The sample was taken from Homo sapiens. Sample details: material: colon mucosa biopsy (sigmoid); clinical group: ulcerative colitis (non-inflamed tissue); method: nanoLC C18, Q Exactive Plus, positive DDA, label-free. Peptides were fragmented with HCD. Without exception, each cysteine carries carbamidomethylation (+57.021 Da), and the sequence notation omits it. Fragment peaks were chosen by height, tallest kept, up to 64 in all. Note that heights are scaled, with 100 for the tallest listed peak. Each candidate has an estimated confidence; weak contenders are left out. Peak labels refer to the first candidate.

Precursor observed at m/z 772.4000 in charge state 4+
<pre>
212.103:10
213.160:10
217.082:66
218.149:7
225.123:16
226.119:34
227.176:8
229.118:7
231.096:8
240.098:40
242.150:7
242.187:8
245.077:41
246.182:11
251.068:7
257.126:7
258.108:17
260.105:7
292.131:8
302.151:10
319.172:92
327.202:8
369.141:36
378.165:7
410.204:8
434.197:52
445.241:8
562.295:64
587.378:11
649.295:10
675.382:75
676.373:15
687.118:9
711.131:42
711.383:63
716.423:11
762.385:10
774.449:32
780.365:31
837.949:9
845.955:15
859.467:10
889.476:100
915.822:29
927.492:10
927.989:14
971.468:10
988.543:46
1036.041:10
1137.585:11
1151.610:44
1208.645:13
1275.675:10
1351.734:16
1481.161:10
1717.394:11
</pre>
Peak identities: 319.172 (y3+ +SGR); 434.197 (y4+ +D); 562.295 (y5+ +K); 675.382 (y6+ +L); 774.449 (y7+ +V); 889.476 (y8+ +D); 445.241 (y8++); 988.543 (y9+ +V); 1151.610 (y10+ +Y); 1351.734 (y12+ +TV); 676.373 (y12++); 711.131 (y25++++); 245.077 (b2+ +DE); 302.151 (y3-NH3+); 217.082 (a2+); 213.160 (internal VL); 226.119 (internal PQ); 229.118 (internal DL); 242.187 (internal LK); 378.165 (internal YVD); 410.204 (internal PPQS); 711.383 (y25++++ isotope)
Candidate peptides:
1. DEPPQSPWDRVKDLATVYVDVLKDSGR with an M+1 precursor - probable
Backbone bonds with an ion: 10 of 26 | Protein: Apolipoprotein A-I (APOA1, P02647)